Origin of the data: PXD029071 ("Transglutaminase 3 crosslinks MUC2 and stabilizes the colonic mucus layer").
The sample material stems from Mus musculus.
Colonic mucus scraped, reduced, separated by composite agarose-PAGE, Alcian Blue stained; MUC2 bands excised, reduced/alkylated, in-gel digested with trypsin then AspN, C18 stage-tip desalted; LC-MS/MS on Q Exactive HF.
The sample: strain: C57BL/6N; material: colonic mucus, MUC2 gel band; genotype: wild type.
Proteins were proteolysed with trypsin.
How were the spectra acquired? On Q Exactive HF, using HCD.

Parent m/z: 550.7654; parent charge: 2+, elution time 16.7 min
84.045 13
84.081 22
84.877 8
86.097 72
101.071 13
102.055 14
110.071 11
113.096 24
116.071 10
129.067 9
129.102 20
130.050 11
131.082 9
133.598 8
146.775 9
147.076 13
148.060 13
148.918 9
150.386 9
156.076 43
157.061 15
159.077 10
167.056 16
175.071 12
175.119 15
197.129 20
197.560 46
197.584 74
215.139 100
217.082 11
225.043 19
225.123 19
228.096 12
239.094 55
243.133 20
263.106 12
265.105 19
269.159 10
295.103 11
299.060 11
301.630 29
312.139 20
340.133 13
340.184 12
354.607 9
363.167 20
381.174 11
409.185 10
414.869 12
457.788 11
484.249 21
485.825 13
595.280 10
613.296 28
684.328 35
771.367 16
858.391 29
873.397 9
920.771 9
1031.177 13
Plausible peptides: {"ELSSAESQLH": "near certain"}
Modifications: none; Chemical formula: C45H73N13O19; Calculated mass: 1099.5146 Da; Precursor mass error: +1.5 ppm; Matched intensity: 38%; Bonds covered: 7 of 9; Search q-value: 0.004; Observed mass: 1099.516 Da; Cleavage: one end was not made by the enzyme; Residues the ladder does not order: E1-L2, S7-Q8
Peak annotations: a2 at 215.139 | Imm-L/I at 86.097 | y1 at 156.076 | y6 at 684.328 | y8 at 858.391 | y5 at 613.296 | y4 at 484.249 | b2 at 243.133 | b2-18 at 225.123 | y7 at 771.367 | a1 at 102.055 | Imm-E-18 at 84.045 | Imm-Q at 101.071 | Imm-H at 110.071 | y5-18 at 595.280 | y2 at 269.159